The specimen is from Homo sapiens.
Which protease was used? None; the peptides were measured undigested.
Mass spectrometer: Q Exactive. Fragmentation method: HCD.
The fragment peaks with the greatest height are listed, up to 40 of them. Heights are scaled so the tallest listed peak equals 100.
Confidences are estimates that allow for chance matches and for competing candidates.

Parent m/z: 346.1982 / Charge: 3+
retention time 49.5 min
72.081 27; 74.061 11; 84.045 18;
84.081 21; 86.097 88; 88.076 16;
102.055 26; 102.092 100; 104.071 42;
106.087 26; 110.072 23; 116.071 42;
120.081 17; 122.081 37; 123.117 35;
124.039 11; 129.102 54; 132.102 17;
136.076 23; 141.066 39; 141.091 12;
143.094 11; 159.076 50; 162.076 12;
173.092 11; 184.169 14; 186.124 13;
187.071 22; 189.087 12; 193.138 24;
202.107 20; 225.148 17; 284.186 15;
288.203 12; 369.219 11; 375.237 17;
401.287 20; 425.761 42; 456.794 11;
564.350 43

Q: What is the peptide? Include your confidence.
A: GETGKYLRL - almost certain

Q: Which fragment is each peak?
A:
74.061 → immonium T
84.045 → immonium E-H2O
84.081 → immonium K-NH3
86.097 → immonium L/I
102.055 → immonium E
132.102 → y1
136.076 → immonium Y
159.076 → a2
187.071 → b2
288.203 → y2
375.237 → y6++
401.287 → y3
425.761 → y7++
564.350 → y4

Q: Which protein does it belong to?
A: Proto-oncogene tyrosine-protein kinase Src (SRC, P12931), residues 355 to 363.

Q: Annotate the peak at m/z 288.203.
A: The peak at m/z 288.203 is y2: the last 2 residues (RL), charge 1+.

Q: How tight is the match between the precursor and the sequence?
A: We calculate m/z 346.1977, so the error is +1.4 ppm.